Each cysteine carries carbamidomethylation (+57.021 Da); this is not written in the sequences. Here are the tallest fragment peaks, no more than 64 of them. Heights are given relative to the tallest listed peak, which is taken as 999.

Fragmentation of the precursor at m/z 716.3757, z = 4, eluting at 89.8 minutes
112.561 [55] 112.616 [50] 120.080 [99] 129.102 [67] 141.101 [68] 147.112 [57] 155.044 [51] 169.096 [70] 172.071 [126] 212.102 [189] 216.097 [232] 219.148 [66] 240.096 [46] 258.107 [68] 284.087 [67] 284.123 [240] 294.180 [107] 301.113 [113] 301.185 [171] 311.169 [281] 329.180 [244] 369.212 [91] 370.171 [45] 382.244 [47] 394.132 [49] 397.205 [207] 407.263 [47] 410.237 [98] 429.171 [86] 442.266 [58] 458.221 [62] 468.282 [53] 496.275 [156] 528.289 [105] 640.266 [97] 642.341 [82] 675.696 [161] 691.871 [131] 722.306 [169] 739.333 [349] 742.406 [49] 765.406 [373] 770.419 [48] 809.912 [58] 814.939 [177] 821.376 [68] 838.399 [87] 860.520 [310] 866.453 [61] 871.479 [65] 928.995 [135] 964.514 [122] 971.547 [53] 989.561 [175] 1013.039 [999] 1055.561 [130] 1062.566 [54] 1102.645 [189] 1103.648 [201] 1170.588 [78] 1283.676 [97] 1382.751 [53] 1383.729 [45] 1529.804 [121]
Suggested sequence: GNEQPNVVPADLVFVIDERPHEIFK [0.99]
Modifications: none | Molecular formula: C130H200N34O39 | Calculated monoisotopic mass: 2861.4712 Da | Precursor error: +0.9 ppm | Share of listed intensity explained: 70% | Bonds covered: 19 of 24 | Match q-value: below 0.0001 | Residues the ladder does not order: G1-N2, P5-N6, E18-R19, P20-E22
Assignments: 120.080 [imm(F)], 129.102 [y1-H2O], 141.101 [int PA-CO], 147.112 [y1], 155.044 [b2-NH3], 169.096 [int PA], 172.071 [b2], 212.102 [int PN], 240.096 [int EQ-H2O], 258.107 [int EQ], 284.087 [b3-NH3], 284.123 [int PAD], 294.180 [y2], 301.113 [b3], 311.169 [int PNV], 397.205 [int PADL], 407.263 [y3], 410.237 [int PNVV], 429.171 [b4], 496.275 [int PADLV], 640.266 [b6], 642.341 [y10++], 675.696 [y17+++], 691.871 [y11++], 722.306 [b7-NH3], 739.333 [b7], 765.406 [y12++], 770.419 [y6], 814.939 [y13++], 821.376 [b8-NH3], 838.399 [b8], 871.479 [y14++], 928.995 [y15++], 964.514 [y16++], 1013.039 [y17++], 1055.561 [y8], 1062.566 [y18++], 1170.588 [y9], 1283.676 [y10], 1529.804 [y12]

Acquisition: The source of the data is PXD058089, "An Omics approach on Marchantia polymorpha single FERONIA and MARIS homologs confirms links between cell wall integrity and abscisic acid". Source species: Marchantia polymorpha. The sample: run type: fraction series; material: thallus with rhizoids; pooled conditions: Tak-1, Tak-2, Mpfer-1, Mpmri-1; extract: strong cation exchange fractionation; fraction: SCX fraction 8. The enzyme used for digestion was trypsin. Fragmentation: HCD; instrument: Q Exactive Plus.